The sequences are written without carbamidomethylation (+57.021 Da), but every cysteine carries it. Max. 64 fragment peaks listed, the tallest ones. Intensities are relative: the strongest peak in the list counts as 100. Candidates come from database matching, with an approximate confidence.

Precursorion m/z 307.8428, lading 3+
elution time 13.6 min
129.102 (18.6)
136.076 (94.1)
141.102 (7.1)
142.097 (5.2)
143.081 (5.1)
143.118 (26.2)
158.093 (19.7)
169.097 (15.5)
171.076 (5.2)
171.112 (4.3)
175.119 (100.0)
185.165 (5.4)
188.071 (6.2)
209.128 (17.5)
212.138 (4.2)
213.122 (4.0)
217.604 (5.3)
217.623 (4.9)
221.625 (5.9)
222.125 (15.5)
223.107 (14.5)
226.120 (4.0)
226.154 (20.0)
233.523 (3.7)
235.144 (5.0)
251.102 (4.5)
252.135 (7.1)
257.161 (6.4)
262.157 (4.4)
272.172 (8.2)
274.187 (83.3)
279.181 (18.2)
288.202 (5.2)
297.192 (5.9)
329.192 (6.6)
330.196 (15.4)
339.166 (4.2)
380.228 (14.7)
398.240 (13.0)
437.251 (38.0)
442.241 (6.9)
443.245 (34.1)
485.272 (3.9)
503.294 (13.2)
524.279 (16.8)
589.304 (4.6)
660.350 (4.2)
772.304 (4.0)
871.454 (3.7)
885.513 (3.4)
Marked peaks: 175.119 [y1+]; 136.076 [immonium Y]; 274.187 [y2+]; 437.251 [y3+]; 226.154 [b2+]; 158.093 [y1-NH3+]; 279.181 [b3-H2O+]; 209.128 [b2-NH3+]; 524.279 [y4+]; 169.097 [internal PA]; 380.228 [b4-H2O+]; 223.107 [internal SY-CO]; 398.240 [b4+]; 141.102 [internal PA-CO]; 257.161 [y2-NH3+]; 297.192 [b3+]; 251.102 [internal SY]; 485.272 [b5+]
What it could be:
1. KPATSYVR, probability 99%
Elemental formula: C41H68N12O12; Calculated mass: 920.5080 Da; Matched intensity: 66%; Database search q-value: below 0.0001; Protein: Large ribosomal subunit protein eL28 (Rpl28, P41105); Residues: 72-79; Neutral mass: 920.507 Da; Order not shown by the fragments: K1-P2

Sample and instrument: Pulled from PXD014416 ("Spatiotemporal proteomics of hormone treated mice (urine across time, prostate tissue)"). The sample was sourced from Mus musculus. Experimental condition: material: prostate; treatment: untreated; time: 8 weeks. For digestion, trypsin was used. The spectra come from Q Exactive, and fragmentation was by HCD.